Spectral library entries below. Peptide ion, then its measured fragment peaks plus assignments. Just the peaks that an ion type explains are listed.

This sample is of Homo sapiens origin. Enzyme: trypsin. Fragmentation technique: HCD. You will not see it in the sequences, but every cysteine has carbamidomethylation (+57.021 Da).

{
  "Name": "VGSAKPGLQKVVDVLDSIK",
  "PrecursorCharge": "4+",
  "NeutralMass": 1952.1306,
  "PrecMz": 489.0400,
  "mz": [147.112,155.081,157.097,187.107,200.139,213.160,215.101,229.118,268.165,314.170,328.185,347.228,396.222,462.253,524.317,575.338,623.383,674.409,755.938,789.434,838.474,888.498,987.577],
  "relInt": [650,448,356,332,494,157,159,203,413,343,174,732,801,807,508,412,159,462,144,484,189,1000,590],
  "ion": ["y1","int. PG","b2","int. VD-CO","int. AK","int. VL","int. VD","int. LD","int. PGL","int. VVD","int. DVL","y3","int. PGLQ","y4","b11-H2O^2","y5","int. PGLQKV","y6","y14^2","y7","b9","y8","y9"]
}
Confidence: 0.99

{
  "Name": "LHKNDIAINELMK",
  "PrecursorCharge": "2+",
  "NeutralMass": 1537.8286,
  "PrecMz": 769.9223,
  "mz": [129.102,130.086,147.113,201.123,223.155,229.117,244.093,251.150,266.161,278.153,357.177,391.238,414.198,428.214,520.281,574.806,608.315,634.322,713.379,721.399,747.406,792.437,818.440,931.525,1046.563,1148.599,1160.597,1288.689],
  "relInt": [380,141,210,178,271,75,121,1000,243,273,188,146,143,68,71,72,103,248,156,76,169,132,179,111,137,110,260,315],
  "ion": ["y1-H2O","y1-NH3","y1","int. DI-CO","a2","int. DI","int. NE","b2","int. HK","y2","int. INE","y3","int. NDIA","int. AINE","y4","b10^2","b5","y5","y12^2","b6","y6","b7","y7","y8","y9","b10","y10","y11"]
}
Confidence: 0.99

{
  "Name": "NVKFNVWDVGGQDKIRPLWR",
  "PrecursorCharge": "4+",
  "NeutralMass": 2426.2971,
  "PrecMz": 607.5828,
  "mz": [120.081,129.103,157.097,159.092,175.119,186.124,214.119,262.119,302.114,484.812,489.283,571.335,634.863,654.863,663.376,702.395,712.909,761.911,770.423,863.460],
  "relInt": [248,415,147,1000,340,306,109,87,93,347,164,229,129,94,689,190,449,100,431,145],
  "ion": ["imm. F","int. VG-CO","int. VG","imm. W","y1","a2","b2","int. FN","int. WD","y7^2","b4","y4","y10^2","y11-NH3^2","y11^2","b6","y12^2","y13-NH3^2","y13^2","y14^2"]
}
Confidence: 0.99